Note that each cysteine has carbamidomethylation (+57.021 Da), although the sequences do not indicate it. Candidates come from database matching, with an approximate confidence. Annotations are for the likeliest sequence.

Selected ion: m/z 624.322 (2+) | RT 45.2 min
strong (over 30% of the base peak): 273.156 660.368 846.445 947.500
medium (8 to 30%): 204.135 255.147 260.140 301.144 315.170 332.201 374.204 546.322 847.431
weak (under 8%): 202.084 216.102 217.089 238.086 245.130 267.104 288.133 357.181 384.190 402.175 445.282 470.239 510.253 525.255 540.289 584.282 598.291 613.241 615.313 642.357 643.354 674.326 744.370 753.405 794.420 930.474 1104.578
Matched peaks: y2 (204.135), y3 (332.201), y4 (445.282), y5 (546.322), y6 (660.368), y7 (846.445), y8 (947.500), b3 (202.084), y3-17 (315.170), y6-18 (642.357), y6-17 (643.354), y8-17 (930.474), b5-18 (384.190), precursor-18^2 (615.313)
Leading candidate: GSGVTWNTLQGK
P(correct): 99%
Chemical formula: C54H86N16O18
Explained intensity: 60%
Stretches of unproven order: G1-G3, G11-K12

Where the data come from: Source species: Oncorhynchus mykiss. The sample: material: posterior intestinal mucosa; treatment: mock exposure (sterile tryptic soya broth); time: 3 days post exposure; extract: FASP tryptic digest. Protease: trypsin. MS/MS acquired on TripleTOF 5600.